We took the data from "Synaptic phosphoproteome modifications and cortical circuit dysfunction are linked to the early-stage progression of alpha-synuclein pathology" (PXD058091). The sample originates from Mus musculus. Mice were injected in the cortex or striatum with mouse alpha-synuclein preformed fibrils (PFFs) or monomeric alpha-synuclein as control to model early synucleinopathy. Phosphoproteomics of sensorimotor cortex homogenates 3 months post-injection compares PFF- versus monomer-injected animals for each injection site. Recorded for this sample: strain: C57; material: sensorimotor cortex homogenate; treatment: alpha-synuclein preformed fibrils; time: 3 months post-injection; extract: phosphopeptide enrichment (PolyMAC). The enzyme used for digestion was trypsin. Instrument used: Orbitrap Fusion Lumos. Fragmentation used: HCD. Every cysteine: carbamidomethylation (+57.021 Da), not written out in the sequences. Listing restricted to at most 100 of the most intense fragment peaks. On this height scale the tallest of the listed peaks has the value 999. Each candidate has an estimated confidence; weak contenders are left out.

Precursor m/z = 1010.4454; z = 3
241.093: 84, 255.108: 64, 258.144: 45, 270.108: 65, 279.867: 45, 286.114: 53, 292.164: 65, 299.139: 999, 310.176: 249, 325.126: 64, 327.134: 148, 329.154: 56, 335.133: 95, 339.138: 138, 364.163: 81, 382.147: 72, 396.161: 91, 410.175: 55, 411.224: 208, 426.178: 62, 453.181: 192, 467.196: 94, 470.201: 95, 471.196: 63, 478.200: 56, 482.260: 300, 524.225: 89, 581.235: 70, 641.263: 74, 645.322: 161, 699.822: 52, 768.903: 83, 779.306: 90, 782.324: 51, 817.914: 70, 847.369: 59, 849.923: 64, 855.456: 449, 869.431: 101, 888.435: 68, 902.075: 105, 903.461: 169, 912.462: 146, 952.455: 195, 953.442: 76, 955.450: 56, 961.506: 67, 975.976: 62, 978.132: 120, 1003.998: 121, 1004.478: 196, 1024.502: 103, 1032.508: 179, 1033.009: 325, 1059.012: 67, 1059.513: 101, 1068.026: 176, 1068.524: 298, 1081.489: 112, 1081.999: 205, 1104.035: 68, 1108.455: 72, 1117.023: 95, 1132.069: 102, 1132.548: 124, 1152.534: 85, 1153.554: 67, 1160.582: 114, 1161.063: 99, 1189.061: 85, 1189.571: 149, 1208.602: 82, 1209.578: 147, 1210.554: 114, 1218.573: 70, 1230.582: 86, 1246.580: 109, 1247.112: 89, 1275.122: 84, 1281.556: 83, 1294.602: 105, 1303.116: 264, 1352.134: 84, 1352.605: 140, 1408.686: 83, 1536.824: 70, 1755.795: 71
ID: YYGGGGGGGAAGGGSPGDKAEGRAS(+79.97)PLYATYK
Match confidence: highly likely, 90%
Modified residues: phosphorylation on S25 | Theoretical neutral mass: 3028.3352 Da | Matched intensity: 57% | Bond coverage: 12 of 31 | Observed mass: 3028.314 Da
Marked peaks: 270.108 (internal PGD), 292.164 (y2-18), 299.139 (a2), 310.176 (y2), 327.134 (b2), 335.133 (internal YGGG), 411.224 (y3), 482.260 (y4), 645.322 (y5), 768.903 (y14-98^2+), 779.306 (b10-18), 817.914 (y14^2+), 855.456 (y7), 903.461 (y17-98^2+), 952.455 (y17^2+), 1003.998 (y20-98^2+), 1032.508 (y21-98^2+), 1033.009 (y21-98^2+ isotope), 1068.026 (y22-98^2+), 1068.524 (y22-98^2+ isotope), 1081.489 (y21^2+), 1081.999 (y21^2+ isotope), 1108.455 (b15-18), 1117.023 (y22^2+), 1132.069 (y24-98^2+), 1152.534 (y23^2+), 1160.582 (y25-98^2+), 1189.061 (y26-98^2+), 1189.571 (y26-98^2+ isotope), 1209.578 (y25^2+), 1303.116 (y30-98^2+), 1352.134 (y30^2+), 1536.824 (y14-98)